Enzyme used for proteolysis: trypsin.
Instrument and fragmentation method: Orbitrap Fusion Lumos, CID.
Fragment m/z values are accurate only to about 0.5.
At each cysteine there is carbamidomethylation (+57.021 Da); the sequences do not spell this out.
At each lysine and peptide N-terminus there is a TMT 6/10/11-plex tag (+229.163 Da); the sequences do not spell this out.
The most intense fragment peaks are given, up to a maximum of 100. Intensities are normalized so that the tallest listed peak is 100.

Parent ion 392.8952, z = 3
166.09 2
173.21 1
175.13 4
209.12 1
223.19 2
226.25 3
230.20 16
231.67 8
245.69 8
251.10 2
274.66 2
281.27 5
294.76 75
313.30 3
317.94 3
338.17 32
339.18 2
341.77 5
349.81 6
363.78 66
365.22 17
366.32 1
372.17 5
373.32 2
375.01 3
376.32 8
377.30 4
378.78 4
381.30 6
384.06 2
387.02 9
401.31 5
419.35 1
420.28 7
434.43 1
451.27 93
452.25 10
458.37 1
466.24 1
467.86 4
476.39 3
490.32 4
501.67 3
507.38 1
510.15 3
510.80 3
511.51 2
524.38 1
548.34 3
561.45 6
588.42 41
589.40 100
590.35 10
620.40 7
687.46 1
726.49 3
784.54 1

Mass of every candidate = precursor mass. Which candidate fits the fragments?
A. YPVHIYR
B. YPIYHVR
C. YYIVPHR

Option A, YPVHIYR.

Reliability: confident
Identified fragments:
mz,ion
589.40,b3
451.27,y3
294.76,y4++
363.78,b4++
588.42,y4
338.17,y2
365.22,a1
230.20,y5+++
452.25,y3 iso1
590.35,b3 iso1
387.02,prec-H2O+++
420.28,b5++
561.45,a3
175.13,y1
490.32,b2
726.49,b4